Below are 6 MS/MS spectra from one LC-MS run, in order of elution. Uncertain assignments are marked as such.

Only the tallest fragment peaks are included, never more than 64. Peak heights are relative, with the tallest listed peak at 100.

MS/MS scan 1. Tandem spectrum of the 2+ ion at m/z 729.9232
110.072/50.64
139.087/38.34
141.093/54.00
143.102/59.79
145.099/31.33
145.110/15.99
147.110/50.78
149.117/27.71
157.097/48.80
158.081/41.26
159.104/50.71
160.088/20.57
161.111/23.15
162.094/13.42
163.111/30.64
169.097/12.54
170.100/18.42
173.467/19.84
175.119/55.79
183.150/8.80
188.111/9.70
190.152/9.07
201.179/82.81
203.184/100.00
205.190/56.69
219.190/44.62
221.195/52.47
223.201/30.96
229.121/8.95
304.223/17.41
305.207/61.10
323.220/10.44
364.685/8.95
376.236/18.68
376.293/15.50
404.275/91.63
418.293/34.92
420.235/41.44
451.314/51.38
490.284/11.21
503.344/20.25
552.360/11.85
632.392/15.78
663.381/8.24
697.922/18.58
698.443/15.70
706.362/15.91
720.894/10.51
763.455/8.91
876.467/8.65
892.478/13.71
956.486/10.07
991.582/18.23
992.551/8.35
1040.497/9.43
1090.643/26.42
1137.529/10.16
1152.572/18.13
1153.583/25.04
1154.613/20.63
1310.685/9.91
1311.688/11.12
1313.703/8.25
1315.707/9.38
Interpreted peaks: 451.314 = y(1), 552.360 = y(2), 956.486 = y(5), 404.275 = b(1), 503.344 = b(2), 632.392 = b(3), 663.381 = y(3)-NH3, 763.455 = y(4)-CH4SO, 697.922 = p-CH4SO 2+, 305.207 = tag ion
Candidates: {"[iTRAQ8plex]-VVEM[Oxidation]QTK[iTRAQ8plex]": "55%"}

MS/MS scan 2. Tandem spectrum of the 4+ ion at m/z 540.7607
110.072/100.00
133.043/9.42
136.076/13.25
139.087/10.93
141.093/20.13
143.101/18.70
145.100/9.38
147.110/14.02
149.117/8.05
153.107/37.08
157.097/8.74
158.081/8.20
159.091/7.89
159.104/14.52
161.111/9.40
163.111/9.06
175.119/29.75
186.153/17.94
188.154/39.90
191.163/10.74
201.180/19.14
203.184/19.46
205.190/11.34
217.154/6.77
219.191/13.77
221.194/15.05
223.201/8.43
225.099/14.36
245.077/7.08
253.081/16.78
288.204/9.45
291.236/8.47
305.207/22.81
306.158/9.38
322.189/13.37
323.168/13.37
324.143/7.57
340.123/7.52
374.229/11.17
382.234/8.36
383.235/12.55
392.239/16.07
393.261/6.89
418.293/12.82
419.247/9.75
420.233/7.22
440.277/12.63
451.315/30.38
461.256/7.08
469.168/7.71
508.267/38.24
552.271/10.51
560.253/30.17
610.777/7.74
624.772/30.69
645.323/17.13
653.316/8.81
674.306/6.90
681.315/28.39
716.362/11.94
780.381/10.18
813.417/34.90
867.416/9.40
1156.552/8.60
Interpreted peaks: 175.119 = y(1), 322.189 = y(2), 508.267 = y(3), 645.323 = y(4), 323.168 = y(4) 2+, 716.362 = y(5), 813.417 = y(6), 1156.552 = y(9), 392.239 = b(1), 552.271 = b(2), 681.315 = b(3), 780.381 = b(4), 867.416 = b(5), 560.253 = b(7) 2+, 624.772 = b(8) 2+, 674.306 = b(9) 2+, 653.316 = a(3), 225.099 = int. SH, 245.077 = int. DE, 306.158 = int. PAH, 324.143 = int. HW, 340.123 = int. SHD, 469.168 = int. SHDE, 110.072 = imm. H, 133.043 = imm. C(cam), 159.091 = imm. W
Candidates: {"[iTRAQ8plex]-SC[Carbamidomethyl]EVSHDEVPAHWFR": "99%"}
Molecular formula: C88[13C]7H138N27[15N]O28S; Calculated monoisotopic mass: 2159.0161 Da; Precursor mass error: -1.1 ppm; Cleavages seen: 14 of 14; Specificity: one end was not made by the enzyme

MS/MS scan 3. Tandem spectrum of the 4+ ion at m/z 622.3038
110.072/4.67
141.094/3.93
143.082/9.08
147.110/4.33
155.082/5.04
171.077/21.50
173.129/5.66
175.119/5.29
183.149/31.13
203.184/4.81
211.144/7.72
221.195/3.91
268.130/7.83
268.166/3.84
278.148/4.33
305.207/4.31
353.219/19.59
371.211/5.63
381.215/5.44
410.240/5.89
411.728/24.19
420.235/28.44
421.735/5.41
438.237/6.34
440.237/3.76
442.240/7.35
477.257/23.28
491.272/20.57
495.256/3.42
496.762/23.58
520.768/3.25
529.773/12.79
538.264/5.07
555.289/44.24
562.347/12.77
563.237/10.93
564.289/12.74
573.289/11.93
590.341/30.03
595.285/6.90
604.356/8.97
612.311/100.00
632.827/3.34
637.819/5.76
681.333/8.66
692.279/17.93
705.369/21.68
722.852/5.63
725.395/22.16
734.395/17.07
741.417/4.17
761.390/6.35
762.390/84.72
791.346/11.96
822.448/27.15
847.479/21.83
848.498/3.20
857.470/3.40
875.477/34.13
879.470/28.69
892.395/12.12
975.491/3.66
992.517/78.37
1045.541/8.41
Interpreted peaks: 175.119 = y(1), 563.237 = y(4), 692.279 = y(5), 791.346 = y(6), 892.395 = y(7), 491.272 = b(2), 604.356 = b(3), 741.417 = b(4), 371.211 = b(4) 2+, 421.735 = b(5) 2+, 529.773 = b(7) 2+, 573.289 = b(8) 2+, 520.768 = b(7)-H2O 2+, 564.289 = b(8)-H2O 2+, 637.819 = b(9)-H2O 2+, 681.333 = b(10)-H2O 2+, 110.072 = imm. H
Candidates: {"[iTRAQ8plex]-ADIHTTDSFSTLTVENC[Carbamidomethyl]NR as its M+1 isotope": "99%"}
Molecular formula: C96[13C]7H165N30[15N]O38S; Calculated monoisotopic mass: 2484.1858 Da; Cleavages seen: 11 of 18

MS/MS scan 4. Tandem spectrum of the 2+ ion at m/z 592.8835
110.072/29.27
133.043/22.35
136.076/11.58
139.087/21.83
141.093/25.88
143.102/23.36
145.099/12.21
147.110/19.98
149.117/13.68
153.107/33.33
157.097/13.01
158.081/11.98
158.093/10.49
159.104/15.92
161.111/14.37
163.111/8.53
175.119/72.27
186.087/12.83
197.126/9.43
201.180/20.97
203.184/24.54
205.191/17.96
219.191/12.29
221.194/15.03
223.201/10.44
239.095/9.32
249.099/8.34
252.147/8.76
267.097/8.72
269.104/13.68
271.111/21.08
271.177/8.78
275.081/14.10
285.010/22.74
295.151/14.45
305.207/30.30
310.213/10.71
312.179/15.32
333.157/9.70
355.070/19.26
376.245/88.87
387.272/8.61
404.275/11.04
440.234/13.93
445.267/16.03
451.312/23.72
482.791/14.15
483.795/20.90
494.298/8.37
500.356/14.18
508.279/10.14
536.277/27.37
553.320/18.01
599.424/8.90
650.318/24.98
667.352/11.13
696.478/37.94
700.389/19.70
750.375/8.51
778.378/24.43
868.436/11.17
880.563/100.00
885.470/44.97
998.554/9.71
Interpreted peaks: 175.119 = y(1), 387.272 = y(3), 500.356 = y(4), 599.424 = y(5), 696.478 = y(6), 158.093 = y(1)-NH3, 271.177 = y(2)-NH3
Candidates: {"[iTRAQ8plex]-PSPVLVLR": "90%"}
Molecular formula: C48[13C]7H97N14[15N]O13; Calculated monoisotopic mass: 1183.7595 Da; Precursor mass error: -6.0 ppm; Cleavages seen: 5 of 7

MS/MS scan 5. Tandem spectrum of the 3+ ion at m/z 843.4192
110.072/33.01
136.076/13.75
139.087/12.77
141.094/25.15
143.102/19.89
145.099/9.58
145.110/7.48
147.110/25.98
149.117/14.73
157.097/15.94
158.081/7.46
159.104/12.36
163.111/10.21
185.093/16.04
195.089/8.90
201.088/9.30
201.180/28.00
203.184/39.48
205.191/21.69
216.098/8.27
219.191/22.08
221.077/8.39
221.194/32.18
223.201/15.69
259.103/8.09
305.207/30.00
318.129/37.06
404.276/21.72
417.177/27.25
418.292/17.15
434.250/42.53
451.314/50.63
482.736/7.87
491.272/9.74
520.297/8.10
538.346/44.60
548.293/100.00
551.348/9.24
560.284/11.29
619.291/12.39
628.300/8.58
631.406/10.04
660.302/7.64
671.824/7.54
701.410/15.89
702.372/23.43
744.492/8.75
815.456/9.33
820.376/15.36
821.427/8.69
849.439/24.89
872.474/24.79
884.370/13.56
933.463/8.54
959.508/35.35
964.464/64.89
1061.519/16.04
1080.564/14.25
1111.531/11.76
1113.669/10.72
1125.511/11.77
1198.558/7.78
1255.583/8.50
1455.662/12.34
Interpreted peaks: 451.314 = y(1), 538.346 = y(2), 701.410 = y(3), 815.456 = y(4), 872.474 = y(5), 959.508 = y(6), 434.250 = b(1), 548.293 = b(2), 702.372 = b(4), 849.439 = b(5), 964.464 = b(6), 1111.531 = b(7), 1198.558 = b(8), 1255.583 = b(9), 1455.662 = b(11), 520.297 = a(2), 201.088 = int. AE, 216.098 = int. SGA, 259.103 = int. SGN, 417.177 = int. PGFD, 136.076 = imm. Y
Candidates: {"[iTRAQ8plex]-ENPGFDFSGAEISGNYSK[iTRAQ8plex] as its M+1 isotope": "99%"}
Molecular formula: C98[13C]14H167N27[15N]2O37; Calculated monoisotopic mass: 2526.2488 Da; Cleavages seen: 15 of 17

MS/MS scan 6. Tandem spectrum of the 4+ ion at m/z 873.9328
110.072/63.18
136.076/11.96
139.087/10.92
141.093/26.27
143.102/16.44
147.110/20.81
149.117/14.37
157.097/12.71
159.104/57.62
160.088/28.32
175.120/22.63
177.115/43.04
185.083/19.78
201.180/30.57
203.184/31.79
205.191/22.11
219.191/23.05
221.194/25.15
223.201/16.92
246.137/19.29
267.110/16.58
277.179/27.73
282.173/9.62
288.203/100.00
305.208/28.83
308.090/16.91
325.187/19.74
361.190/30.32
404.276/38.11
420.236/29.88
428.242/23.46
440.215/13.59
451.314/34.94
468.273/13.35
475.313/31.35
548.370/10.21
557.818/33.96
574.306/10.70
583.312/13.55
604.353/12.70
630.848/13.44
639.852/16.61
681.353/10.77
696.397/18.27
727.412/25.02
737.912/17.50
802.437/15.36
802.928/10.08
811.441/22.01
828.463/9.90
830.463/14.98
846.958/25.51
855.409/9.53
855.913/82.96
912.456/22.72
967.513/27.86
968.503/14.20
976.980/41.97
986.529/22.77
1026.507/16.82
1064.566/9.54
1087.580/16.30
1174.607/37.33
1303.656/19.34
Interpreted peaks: 175.120 = y(1), 288.203 = y(2), 727.412 = y(6), 828.463 = y(7), 986.529 = y(9), 1087.580 = y(10), 1174.607 = y(11), 1303.656 = y(12), 420.236 = b(1), 557.818 = b(4) 2+, 681.353 = b(6) 2+, 855.913 = b(9) 2+, 912.456 = b(10) 2+, 976.980 = b(11) 2+, 1026.507 = b(12) 2+, 811.441 = y(7)-NH3, 968.503 = y(9)-H2O, 325.187 = int. PNI, 440.215 = int. PNID, 110.072 = imm. H
Candidates: {"[iTRAQ8plex]-DK[iTRAQ8plex]FDSC[Carbamidomethyl]SFDLEVHESTGTTPNIDIR as its M+1 isotope": "99%"}
Molecular formula: C136[13C]14H235N39[15N]2O52S; Calculated monoisotopic mass: 3490.7136 Da; Cleavages seen: 15 of 24

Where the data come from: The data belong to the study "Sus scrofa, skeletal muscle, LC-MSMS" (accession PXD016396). Sample species: Sus scrofa domesticus. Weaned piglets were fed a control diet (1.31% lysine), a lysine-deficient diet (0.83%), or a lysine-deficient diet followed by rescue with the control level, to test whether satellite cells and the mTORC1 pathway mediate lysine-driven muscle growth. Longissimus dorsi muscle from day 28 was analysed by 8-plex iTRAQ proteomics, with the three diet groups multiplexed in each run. For digestion, trypsin was used. Measured on Orbitrap Fusion (HCD).